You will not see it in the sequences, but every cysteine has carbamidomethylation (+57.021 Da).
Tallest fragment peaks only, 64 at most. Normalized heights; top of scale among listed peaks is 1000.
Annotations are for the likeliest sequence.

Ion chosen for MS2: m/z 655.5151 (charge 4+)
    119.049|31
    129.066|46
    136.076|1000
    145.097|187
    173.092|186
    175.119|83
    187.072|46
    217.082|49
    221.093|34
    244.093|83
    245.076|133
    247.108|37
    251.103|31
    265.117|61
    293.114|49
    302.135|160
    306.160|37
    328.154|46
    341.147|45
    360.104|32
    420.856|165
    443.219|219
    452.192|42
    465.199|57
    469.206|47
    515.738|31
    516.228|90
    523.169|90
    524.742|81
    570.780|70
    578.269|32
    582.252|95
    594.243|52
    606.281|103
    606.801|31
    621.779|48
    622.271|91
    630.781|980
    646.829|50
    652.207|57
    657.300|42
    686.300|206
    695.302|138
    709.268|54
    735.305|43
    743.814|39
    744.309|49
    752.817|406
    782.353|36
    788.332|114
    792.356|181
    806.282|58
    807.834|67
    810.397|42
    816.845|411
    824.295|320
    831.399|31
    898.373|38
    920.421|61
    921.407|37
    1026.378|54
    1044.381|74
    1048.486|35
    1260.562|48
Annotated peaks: imm. Y (136.076), y10^2 (630.781), y14^2 (816.845), y12^2 (752.817), b7 (824.295), y3 (443.219), y11-H2O^2 (686.300), a2 (145.097), b2 (173.092), y6 (792.356), y10^3 (420.856), b3 (302.135), y11^2 (695.302), int(ED) (245.076), y13^2 (788.332), y9^2 (582.252), y10-NH3^2 (622.271), int(YEDD) (523.169), y8-NH3^2 (516.228), int(DQ) (244.093), y1 (175.119), y8^2 (524.742), b9 (1044.381), y14-H2O^2 (807.834), y7 (920.421), int(EY-CO) (265.117), b7-H2O (806.282), b4 (465.199), b6 (709.268), b9-H2O (1026.378), b5 (594.243), y12-NH3^2 (744.309), int(EY) (293.114), int(ED-CO) (217.082), y10 (1260.562), y10-H2O^2 (621.779), int(PDQQ) (469.206), y5^2 (328.154), int(AD) (187.072), int(GA) (129.066), int(PDQ) (341.147), y12-H2O^2 (743.814), y15^2 (898.373), y2 (306.160), int(YG) (221.093), int(EDD) (360.104), y8-H2O^2 (515.738)
Best hit: TAEYEDDYGADEPDQQHPDHMR (almost certain)
Modifications: none
Formula: C108H151N31O44S
Theoretical neutral mass: 2618.0252 Da
Bonds covered: 19 of 21
Organism: Mus musculus
Order not shown by the fragments: T1-A2, P18-D19

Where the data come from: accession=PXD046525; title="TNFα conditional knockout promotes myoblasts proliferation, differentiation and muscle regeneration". The sample under study is from Mus musculus. Sample conditions: material: primary myoblasts; genotype: floxed control (Tnf flox); time: 2 days differentiation; extract: nuclear protein fraction. Peptides were produced with trypsin as the protease. Spectra were recorded on Orbitrap Exploris 480 using HCD fragmentation.